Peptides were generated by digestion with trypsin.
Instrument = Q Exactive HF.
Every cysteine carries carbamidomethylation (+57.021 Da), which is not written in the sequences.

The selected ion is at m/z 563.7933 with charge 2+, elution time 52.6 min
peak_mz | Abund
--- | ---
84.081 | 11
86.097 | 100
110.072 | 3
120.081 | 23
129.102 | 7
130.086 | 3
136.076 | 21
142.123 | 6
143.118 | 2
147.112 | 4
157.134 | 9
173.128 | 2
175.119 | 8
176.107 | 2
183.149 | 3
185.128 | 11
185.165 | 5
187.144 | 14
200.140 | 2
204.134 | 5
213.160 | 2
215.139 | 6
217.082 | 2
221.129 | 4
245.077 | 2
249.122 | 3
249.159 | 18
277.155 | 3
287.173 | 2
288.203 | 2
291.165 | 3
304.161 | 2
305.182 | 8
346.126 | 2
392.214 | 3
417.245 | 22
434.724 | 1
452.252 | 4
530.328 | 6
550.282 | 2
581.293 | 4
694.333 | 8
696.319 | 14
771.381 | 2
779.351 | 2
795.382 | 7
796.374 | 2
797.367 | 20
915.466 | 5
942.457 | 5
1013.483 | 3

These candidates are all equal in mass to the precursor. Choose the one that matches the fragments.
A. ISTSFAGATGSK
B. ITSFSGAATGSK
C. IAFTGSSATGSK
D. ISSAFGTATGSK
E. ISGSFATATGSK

Candidate C.

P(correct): 99%
Peak annotations:
y1: 147.112
y3: 291.165
y4: 392.214
y6: 550.282
y8: 694.333
y9: 795.382
y10: 942.457
y11: 1013.483
b2: 185.128
y1-H2O: 129.102
y1-NH3: 130.086
a2: 157.134
int. FT-CO: 221.129
int. FT: 249.122
immonium K-NH3: 84.081
immonium L/I: 86.097
immonium F: 120.081